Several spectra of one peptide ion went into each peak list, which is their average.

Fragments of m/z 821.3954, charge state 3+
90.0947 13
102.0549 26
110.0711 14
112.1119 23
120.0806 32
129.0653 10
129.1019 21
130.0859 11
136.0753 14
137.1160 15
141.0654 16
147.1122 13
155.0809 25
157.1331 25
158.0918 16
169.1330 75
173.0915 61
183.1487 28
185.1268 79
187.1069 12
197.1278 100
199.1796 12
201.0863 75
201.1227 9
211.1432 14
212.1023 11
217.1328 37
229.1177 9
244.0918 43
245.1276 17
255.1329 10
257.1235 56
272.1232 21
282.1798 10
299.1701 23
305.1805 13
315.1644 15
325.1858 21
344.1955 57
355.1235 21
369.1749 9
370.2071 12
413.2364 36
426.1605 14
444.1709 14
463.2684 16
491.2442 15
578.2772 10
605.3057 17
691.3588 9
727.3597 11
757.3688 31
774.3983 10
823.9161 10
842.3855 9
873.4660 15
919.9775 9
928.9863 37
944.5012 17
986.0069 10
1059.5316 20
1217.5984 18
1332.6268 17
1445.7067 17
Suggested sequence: AEAGDVANAILDGTDAVM[+57.0215]LSGESAK, 80%
Fragment ions: y1 = 147.11; y3 = 305.18; y5 = 491.24; y6 = 578.28; y7 = 691.36; b2 = 201.09; b3 = 272.12; b5 = 444.17; y1-H2O = 129.10; y1-NH3 = 130.09; y2-NH3 = 201.12; b5-H2O = 426.16; a2 = 173.09; immonium E = 102.05

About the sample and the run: Organism(s): Escherichia coli. Which fragmentation method? HCD.